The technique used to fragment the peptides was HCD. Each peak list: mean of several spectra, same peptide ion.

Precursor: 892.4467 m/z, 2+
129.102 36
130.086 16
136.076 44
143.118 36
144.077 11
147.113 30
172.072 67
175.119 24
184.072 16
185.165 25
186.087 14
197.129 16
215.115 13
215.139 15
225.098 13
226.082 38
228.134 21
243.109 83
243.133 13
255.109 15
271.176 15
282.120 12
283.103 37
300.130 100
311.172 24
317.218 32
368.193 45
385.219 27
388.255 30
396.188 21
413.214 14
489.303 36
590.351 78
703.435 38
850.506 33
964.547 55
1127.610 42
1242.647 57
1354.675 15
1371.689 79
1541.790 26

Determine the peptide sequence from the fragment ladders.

The neutral mass calculated from the precursor m/z 892.4467 and charge 2+ is 1782.879 Da.

y ladder as read from the C-terminus, with water plus a proton (19.018) as the base:
y1 147.113: +128.095 = K
y3 317.218: +170.105 = possibly A + V, or G + L/I (order not shown)
y4 388.255: +71.037 = A
y5 489.303: +101.048 = T
y6 590.351: +101.048 = T
y7 703.435: +113.084 = L/I
y8 850.506: +147.071 = F
y9 964.547: +114.041 = N
y10 1127.610: +163.063 = Y
y11 1242.647: +115.037 = a mass that would fit D
y12 1371.689: +129.042 = E
y14 1541.790: +170.101 = possibly A + V, or G + L/I (order not shown)
What remains between the final y ion and the whole peptide (MH+)? 242.10 = possibly N + Q (order not shown)

b ladder (N-terminus first), start = proton (1.007):
b2 172.072: +171.065 = possibly G + N (order not shown)
b3 243.109: +71.037 = A
b4 300.130: +57.021 = G
b5 413.214: +113.084 = L/I

So far the sequence reads [gap 171.065]AGLE[gap 115.037]YNFLTTA[gap 170.105]K, with masses in place of the unread parts. I and L are not distinguished.

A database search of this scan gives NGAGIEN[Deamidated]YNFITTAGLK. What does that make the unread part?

The gap of 171.065 is NG, calculated 171.064.
The gap of 115.037 is N[Deamidated], calculated 115.027.
The gap of 170.105 is GL, calculated 170.106.
Calculated mass 1782.879 Da; observed 1782.879 Da.

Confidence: confident, 99%
Marked peaks: {"129.102": "y(1)-H2O+", "130.086": "y(1)-NH3+", "136.076": "immonium Y", "144.077": "a(2)+", "147.113": "y(1)+", "172.072": "b(2)+", "186.087": "int. GAG", "197.129": "int. IT-H2O", "215.115": "a(3)+", "215.139": "int. IT", "225.098": "b(3)-H2O+", "226.082": "b(3)-NH3+", "243.109": "b(3)+", "243.133": "int. IE", "282.120": "b(4)-H2O+", "283.103": "b(4)-NH3+", "300.130": "b(4)+", "317.218": "y(3)+", "385.219": "a(5)+", "388.255": "y(4)+", "396.188": "b(5)-NH3+", "413.214": "b(5)+", "489.303": "y(5)+", "590.351": "y(6)+", "703.435": "y(7)+", "850.506": "y(8)+", "964.547": "y(9)+", "1127.610": "y(10)+", "1242.647": "y(11)+", "1371.689": "y(12)+", "1541.790": "y(14)+"}